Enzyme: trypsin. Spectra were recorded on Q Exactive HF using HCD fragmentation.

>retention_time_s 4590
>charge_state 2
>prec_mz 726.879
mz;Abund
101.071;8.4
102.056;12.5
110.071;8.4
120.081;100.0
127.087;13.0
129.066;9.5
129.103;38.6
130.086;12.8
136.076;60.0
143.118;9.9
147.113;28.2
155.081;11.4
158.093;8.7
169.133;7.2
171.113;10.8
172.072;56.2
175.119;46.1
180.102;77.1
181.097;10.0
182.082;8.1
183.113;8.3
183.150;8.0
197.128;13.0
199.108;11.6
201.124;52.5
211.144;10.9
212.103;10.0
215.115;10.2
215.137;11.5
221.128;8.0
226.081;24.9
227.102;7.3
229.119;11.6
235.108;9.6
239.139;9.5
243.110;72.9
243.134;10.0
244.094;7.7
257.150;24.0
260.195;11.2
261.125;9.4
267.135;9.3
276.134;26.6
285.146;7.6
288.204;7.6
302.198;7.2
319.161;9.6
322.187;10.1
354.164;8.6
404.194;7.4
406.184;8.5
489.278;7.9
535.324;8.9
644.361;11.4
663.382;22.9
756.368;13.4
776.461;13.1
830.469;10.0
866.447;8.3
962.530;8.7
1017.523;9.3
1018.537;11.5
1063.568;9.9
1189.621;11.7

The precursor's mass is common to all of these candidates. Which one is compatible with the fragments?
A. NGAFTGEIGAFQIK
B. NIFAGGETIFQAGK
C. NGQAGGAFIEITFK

(A)

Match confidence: 0.99
Peaks accounted for:
101.071 → imm. Q
102.056 → imm. E
120.081 → imm. F
129.103 → y(1)-H2O
130.086 → y(1)-NH3
147.113 → y(1)
172.072 → b(2)
215.115 → a(3)
226.081 → b(3)-NH3
243.110 → b(3)
260.195 → y(2)
276.134 → int. GAF
404.194 → int. GAFQ
535.324 → y(4)
663.382 → y(6)
776.461 → y(7)
962.530 → y(9)
1063.568 → y(10)